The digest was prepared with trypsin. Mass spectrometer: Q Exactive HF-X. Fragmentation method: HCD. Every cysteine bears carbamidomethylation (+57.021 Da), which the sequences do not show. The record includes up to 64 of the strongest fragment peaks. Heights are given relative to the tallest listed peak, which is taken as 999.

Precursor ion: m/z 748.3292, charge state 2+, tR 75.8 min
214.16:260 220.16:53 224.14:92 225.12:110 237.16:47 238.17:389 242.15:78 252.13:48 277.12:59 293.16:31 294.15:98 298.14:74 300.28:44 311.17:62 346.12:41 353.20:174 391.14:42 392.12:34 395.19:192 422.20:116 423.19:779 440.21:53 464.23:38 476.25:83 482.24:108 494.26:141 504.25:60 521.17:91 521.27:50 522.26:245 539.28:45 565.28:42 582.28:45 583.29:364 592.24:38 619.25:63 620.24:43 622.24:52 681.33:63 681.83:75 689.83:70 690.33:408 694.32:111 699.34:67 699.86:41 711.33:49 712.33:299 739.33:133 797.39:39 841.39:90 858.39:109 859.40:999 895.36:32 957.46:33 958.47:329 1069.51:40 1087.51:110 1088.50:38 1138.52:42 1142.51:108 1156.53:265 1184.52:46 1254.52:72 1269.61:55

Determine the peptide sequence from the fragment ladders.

The neutral mass calculated from the precursor m/z 748.3292 and charge 2+ is 1494.644 Da.

Reading from the C-terminal end, the y series starts at water plus a proton (19.018):
y? 238.17: +219.15 = residues left unassigned
y? 353.20: +115.03 = D
y? 482.24: +129.04 = E
y? 583.29: +101.05 = T
y? 712.33: +129.04 = E
y? 859.40: +147.07 = F
y? 958.47: +99.07 = V
y? 1087.51: +129.04 = E
y? 1254.52: +167.01 = S(+79.97)
Spacing between the final y ion and MH+: 241.13 = a gap that could be L/I + Q

Putting the steps together: <gap 241.13>S[+79.9663]EVFETED<gap 219.15>. This is not a full sequence.

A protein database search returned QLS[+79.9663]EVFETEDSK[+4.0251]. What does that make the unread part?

- QL: calculated 241.143, observed 241.13
- SK[+4.0251]: calculated 219.152, observed 219.15
The whole peptide comes to 1494.643 Da, against 1494.644 measured.

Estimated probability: 99%
Ion assignments:
a2 214.16
y2-H2O 220.16
b2-H2O 224.14
b2-NH3 225.12
y2 238.17
b2 242.15
int FE 277.12
b3-H3PO4 311.17
int TED 346.12
y3 353.20
b3-H2O 391.14
b3-NH3 392.12
b4-H3PO4 440.21
y4-H2O 464.23
y4 482.24
b4-NH3 521.17
b5-H3PO4 539.28
y5-H2O 565.28
y5 583.29
b5-H2O 619.25
b5-NH3 620.24
y6-H2O 694.32
prec-H3PO4^2 699.34
y6 712.33
prec-H2O^2 739.33
y7-H2O 841.39
y7 859.40
b7-H2O 895.36
y8 958.47
y9-H2O 1069.51
y9 1087.51
y10-H3PO4 1156.53
y10 1254.52
y11-H3PO4 1269.61